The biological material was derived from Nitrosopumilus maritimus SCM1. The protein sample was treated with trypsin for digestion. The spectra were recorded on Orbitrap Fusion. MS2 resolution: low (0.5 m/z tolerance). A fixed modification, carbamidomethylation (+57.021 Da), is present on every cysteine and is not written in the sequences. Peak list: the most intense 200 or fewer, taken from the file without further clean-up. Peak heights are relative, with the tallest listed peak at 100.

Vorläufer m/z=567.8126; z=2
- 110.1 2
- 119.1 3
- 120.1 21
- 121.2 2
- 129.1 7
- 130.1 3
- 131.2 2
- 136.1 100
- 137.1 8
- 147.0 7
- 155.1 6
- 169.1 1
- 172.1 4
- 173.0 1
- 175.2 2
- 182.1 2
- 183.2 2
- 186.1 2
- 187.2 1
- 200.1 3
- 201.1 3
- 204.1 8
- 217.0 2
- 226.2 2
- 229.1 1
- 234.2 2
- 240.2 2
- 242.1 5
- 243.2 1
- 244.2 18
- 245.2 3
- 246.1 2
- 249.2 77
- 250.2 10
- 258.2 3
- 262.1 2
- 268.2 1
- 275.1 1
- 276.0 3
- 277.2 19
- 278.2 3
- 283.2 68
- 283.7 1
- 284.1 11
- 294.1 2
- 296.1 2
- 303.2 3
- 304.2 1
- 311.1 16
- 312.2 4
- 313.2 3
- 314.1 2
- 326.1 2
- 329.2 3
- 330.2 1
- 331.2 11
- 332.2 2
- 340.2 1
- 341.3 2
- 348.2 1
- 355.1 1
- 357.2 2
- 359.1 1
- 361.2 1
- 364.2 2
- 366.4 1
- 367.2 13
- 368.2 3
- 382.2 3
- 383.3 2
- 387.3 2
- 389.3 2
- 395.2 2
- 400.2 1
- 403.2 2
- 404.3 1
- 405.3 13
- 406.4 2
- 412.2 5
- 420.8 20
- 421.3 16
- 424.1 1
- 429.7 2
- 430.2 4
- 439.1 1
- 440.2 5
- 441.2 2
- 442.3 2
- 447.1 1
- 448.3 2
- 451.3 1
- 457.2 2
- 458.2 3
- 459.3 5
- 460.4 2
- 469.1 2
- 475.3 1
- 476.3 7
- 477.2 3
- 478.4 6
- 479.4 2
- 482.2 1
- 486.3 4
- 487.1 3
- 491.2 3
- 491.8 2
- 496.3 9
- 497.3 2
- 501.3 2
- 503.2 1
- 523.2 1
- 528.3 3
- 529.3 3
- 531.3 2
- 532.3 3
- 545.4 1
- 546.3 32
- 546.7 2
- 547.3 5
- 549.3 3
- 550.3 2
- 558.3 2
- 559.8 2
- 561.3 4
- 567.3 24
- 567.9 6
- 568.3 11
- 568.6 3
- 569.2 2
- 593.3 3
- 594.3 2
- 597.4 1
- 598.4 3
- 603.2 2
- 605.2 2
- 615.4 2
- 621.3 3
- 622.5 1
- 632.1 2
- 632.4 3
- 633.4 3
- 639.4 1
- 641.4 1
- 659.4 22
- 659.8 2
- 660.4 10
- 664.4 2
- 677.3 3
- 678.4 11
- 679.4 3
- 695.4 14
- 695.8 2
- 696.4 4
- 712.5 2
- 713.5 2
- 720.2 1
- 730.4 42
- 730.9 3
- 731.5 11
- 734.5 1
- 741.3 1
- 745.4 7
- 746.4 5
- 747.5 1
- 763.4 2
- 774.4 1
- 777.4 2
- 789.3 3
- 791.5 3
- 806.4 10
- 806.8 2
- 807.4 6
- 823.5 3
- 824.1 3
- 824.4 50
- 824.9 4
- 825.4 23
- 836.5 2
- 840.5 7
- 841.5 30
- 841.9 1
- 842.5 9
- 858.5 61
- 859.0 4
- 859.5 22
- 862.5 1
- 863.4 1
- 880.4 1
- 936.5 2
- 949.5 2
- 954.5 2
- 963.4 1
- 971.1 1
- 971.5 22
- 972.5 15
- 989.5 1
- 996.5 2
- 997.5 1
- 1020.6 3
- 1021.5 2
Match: YIQALSQSPK
Certainty: very high, 99%
PTMs: none
Calculated monoisotopic mass: 1133.6081 Da
Error: +2.3 ppm
Explained intensity: 33%
Bond coverage: 7 of 9
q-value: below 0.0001
Protein's organism: Nitrosopumilus maritimus
Observed mass: 1133.611 Da
Residues the ladder does not order: Y1-I2, S6-Q7
Ion assignments: [(249.2, "a_2"), (858.5, "y_8"), (730.4, "y_7"), (546.3, "y_5"), (841.5, "y_8-NH3"), (659.4, "y_6"), (971.5, "y_9 or b_9-NH3"), (420.8, "y_8-H2O 2+"), (277.2, "b_2"), (244.2, "y_2"), (405.3, "b_3"), (331.2, "y_3"), (476.3, "b_4"), (129.1, "y_1-H2O"), (147.0, "y_1"), (840.5, "y_8-H2O"), (528.3, "y_5-H2O"), (477.2, "b_4 iso1"), (458.2, "b_4-H2O"), (226.2, "y_2-H2O"), (442.3, "y_4-NH3"), (406.4, "b_3 iso1"), (954.5, "y_9-NH3")]